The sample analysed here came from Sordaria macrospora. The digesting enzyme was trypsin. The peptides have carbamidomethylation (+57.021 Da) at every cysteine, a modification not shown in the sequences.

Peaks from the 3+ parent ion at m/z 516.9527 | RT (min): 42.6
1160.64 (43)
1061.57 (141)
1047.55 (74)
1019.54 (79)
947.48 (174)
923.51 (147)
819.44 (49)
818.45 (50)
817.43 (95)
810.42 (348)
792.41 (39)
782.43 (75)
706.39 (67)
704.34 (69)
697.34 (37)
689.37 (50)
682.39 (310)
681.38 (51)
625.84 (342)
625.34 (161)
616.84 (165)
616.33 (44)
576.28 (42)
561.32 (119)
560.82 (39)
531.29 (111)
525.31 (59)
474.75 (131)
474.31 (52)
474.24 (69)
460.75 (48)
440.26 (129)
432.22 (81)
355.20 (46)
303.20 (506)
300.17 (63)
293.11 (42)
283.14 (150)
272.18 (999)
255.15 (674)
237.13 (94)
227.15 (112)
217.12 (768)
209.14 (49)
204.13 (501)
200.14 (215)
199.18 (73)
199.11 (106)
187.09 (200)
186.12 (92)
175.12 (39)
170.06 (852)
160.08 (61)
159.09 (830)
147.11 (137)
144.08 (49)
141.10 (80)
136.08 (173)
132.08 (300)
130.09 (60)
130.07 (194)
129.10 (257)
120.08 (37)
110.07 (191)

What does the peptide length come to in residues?
Length: 13 residues.

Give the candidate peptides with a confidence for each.
WIEGARPWLHVGK 98%

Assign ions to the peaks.
129.10 y1-H2O, 130.09 y1-NH3, 147.11 y1, 159.09 imm. W, 186.12 y2-H2O, 204.13 y2, 272.18 a2, 300.17 b2, 303.20 y3, 440.26 y4, 560.82 y10^2, 616.33 y11-H2O^2, 625.34 y11^2, 782.43 a7, 792.41 b7-H2O, 810.42 b7